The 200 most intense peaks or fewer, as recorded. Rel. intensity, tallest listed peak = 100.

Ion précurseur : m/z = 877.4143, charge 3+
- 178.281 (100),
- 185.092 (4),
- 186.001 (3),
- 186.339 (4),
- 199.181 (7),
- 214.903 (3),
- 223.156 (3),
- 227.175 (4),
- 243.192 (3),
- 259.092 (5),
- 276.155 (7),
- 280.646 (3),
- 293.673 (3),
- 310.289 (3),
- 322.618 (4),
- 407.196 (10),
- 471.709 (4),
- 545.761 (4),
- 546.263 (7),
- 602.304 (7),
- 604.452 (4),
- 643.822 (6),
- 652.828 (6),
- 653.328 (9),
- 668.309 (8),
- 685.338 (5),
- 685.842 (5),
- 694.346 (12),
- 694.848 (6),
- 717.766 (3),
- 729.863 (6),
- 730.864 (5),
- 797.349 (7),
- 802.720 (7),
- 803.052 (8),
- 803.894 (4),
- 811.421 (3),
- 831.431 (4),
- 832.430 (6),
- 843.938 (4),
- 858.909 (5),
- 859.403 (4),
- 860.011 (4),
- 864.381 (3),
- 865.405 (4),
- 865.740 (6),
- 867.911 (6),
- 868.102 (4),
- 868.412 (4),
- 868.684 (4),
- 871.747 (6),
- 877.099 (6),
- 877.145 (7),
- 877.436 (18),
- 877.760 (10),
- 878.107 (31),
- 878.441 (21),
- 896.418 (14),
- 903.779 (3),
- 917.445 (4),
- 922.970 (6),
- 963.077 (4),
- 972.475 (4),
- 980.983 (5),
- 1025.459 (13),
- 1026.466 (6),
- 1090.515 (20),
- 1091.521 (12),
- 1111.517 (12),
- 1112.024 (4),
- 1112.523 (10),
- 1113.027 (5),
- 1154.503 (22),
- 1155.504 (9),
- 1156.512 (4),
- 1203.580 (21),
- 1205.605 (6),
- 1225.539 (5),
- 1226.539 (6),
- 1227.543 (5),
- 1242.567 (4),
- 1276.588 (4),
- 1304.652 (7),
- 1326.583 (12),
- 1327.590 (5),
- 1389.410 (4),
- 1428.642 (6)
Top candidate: RELTGAGFEELTTAEEVENFMEK
Estimated probability: 99%
Also possible: n/a
PTMs: none; Explained intensity: 36%; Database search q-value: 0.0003; Source protein: Bacilliredoxin BrxA (brxA, P54170); Protein positions: 18-40; Organism: Bacillus subtilis; Measured neutral mass: 2629.221 Da
Explained peaks: y2 (276.155); y3 (407.196); y5 (668.309); y6 (797.349); y7 (896.418); y8 (1025.459); y9 (1154.503); y10 (1225.539); y11 (1326.583); b8 (832.430); b10 (1090.515); b10²⁺ (545.761); b11²⁺ (602.304); b12 (1304.652); b12²⁺ (652.828); b16²⁺ (867.911); b17²⁺ (917.445); b22²⁺ (1242.567); b12-H2O²⁺ (643.822); b13-H2O²⁺ (694.346); b14-H2O²⁺ (729.863); b16-H2O²⁺ (858.909); internal EE (259.092); b13-H2O²⁺+i (694.848); b16²⁺+i (868.412); y8+i (1026.466); b10+i (1091.521); y9+i (1155.504); y9+2i (1156.512); y10+i (1226.539); y10+2i (1227.543); y11+i (1327.590)

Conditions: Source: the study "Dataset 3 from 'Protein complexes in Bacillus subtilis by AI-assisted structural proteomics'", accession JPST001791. Sample species: Bacillus subtilis subsp. subtilis str. 168. Experimental condition: strain: 168; material: cells, soluble proteome; treatment: in-cell crosslinking with DSSO; extract: crosslinked peptides enriched by cation exchange and size exclusion chromatography. Proteins were subjected to digestion with trypsin. Recorded on Orbitrap Fusion Lumos.